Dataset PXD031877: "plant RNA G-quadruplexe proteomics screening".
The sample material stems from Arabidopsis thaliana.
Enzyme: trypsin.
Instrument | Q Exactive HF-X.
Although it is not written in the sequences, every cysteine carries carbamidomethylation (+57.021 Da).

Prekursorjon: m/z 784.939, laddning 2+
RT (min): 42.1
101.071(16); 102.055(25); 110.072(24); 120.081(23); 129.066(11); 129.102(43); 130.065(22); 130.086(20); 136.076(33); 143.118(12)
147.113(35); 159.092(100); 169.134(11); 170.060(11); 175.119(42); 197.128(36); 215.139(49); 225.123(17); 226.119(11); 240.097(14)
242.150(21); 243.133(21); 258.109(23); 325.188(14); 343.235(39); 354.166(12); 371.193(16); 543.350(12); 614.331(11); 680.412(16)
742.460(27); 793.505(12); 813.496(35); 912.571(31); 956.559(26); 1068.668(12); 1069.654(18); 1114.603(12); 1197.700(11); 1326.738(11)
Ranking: {"QIEQIYLHSLPVK as its M+1 isotope": "65%", "Q(+0.98)IEQIYLHSLPVK": "15%", "QIEQ(+0.98)IYLHSLPVK": "5%"}
Neutral mass: 1567.863 Da (M+1 peak)
Identified fragments (first sequence): 101.071 a1 | 102.055 E immonium | 110.072 H immonium | 129.102 y1-H2O | 130.086 y1-NH3 | 136.076 Y immonium | 147.113 y1 | 225.123 b2-NH3 | 242.150 b2 | 343.235 y3 | 354.166 b3-NH3 | 371.193 b3 | 543.350 y5 | 680.412 y6 | 793.505 y7 | 956.559 y8 | 1069.654 y9 | 1197.700 y10 | 1326.738 y11